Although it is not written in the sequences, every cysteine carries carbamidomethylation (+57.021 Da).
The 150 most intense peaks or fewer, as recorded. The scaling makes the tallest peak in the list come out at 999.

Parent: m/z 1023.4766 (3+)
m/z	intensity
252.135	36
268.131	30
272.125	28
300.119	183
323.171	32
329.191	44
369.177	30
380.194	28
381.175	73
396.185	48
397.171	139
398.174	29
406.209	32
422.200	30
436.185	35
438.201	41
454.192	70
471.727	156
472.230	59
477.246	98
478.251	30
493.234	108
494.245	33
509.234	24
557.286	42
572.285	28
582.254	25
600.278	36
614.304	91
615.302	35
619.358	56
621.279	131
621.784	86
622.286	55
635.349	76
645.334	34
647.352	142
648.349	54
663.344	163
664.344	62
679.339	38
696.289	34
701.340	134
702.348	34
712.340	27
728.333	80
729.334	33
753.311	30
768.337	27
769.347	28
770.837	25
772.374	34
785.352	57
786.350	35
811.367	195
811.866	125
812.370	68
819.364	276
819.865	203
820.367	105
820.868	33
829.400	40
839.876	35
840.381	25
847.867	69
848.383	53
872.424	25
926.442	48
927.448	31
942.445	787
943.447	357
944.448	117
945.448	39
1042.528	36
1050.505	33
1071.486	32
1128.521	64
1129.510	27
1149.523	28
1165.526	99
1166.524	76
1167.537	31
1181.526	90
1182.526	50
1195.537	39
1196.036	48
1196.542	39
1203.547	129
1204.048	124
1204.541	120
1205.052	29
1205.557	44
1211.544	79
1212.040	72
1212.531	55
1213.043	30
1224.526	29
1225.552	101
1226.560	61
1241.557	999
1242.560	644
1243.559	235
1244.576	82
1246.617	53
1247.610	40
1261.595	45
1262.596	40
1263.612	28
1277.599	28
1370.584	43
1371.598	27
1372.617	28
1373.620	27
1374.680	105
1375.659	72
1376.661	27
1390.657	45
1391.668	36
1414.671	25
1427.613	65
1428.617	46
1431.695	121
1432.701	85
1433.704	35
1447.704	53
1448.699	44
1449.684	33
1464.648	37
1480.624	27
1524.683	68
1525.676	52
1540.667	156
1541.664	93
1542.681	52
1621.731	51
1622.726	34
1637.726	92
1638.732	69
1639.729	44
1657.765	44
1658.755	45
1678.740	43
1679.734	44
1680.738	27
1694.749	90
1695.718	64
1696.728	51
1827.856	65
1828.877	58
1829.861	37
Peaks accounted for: y3 329.191, y5 557.286, y6 614.304, y7 701.340, y8 772.374, y9 829.400, y10 942.445, y10^2 471.727, y11 1071.486, y12 1128.521, y13 1241.557, y13^2 621.279, y14 1370.584, y15 1427.613, y16 1540.667, y16^2 770.837, y17 1637.726, y17^2 819.364, y18 1694.749, y18^2 847.867, y25^2 1203.547, b8 663.344, b12 1042.528, b14 1246.617, b15 1374.680, b16 1431.695, b20 1827.856, y13-NH3 1224.526, b4-H2O 323.171, b8-H2O 645.334, b16-NH3 1414.671, a8 635.349, GPP internal 252.135, P[Oxidation]GP internal 268.131, P[Oxidation]GE internal 300.119, PGPQ internal 380.194, QGPP[Oxidation] internal 396.185, PP[Oxidation]GE internal 397.171, P[Oxidation]GPPG internal 422.200, PPGAPG internal 477.246, PP[Oxidation]GE internal isotope 398.174, y10^2 isotope 472.230, PPGAPG internal isotope 478.251, y6 isotope 615.302, y13^2 isotope 621.784, y13^2 2nd isotope 622.286, b8 isotope 664.344, y7 isotope 702.348, y17^2 isotope 819.865, y17^2 2nd isotope 820.367, y17^2 3rd isotope 820.868, y10 isotope 943.447, y10 2nd isotope 944.448, y10 3rd isotope 945.448, y25^2 isotope 1204.048, y25^2 2nd isotope 1204.541, y25^2 3rd isotope 1205.052, y13 isotope 1242.560, y13 2nd isotope 1243.559, b14 isotope 1247.610, y14 isotope 1371.598, y15 isotope 1428.617, b16 isotope 1432.701, b16 2nd isotope 1433.704, y16 isotope 1541.664, y17 isotope 1638.732, y17 2nd isotope 1639.729
Match: GLP[Oxidation]GPPGAPGPQGFQGPP[Oxidation]GEP[Oxidation]GEP[Oxidation]GASGPMGPR - tentative; else GLPGPP[Oxidation]GAPGPQGFQGPP[Oxidation]GEP[Oxidation]GEP[Oxidation]GASGPMGPR - speculative
The fragments leave the site open.
Precursor neutral mass: 3067.408 Da

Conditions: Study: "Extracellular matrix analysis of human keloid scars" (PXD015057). The sample material stems from Homo sapiens. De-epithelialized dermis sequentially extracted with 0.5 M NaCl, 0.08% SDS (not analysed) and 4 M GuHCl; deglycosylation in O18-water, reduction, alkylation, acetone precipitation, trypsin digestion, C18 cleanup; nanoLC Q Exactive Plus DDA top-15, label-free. Conditions of this sample: material: dermis (de-epithelialized skin); extract: 4 M guanidine hydrochloride (integral ECM fraction). The digest was prepared with trypsin.